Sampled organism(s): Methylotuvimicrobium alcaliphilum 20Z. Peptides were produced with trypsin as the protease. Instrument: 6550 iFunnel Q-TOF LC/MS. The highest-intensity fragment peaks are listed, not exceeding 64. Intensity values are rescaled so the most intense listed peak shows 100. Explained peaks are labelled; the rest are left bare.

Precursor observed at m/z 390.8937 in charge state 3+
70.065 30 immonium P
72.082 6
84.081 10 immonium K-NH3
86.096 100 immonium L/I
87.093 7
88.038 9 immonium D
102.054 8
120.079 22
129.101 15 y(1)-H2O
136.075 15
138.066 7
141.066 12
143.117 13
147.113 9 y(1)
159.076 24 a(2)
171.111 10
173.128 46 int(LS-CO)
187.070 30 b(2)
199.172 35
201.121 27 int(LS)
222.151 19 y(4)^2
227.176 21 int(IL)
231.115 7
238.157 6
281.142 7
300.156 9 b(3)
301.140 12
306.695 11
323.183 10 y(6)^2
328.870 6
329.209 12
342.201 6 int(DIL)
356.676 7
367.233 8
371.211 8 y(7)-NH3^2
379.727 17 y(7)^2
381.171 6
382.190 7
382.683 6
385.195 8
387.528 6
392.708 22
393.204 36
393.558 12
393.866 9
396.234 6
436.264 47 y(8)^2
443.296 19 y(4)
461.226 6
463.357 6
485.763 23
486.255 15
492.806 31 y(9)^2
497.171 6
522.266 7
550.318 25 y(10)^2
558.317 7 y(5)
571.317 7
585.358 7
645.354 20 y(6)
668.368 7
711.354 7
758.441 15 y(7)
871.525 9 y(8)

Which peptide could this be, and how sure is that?
ADILLSDPAKK 99%

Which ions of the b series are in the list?
b2 and b3.

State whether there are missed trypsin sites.
Yes; the enzyme missed 1, after K10.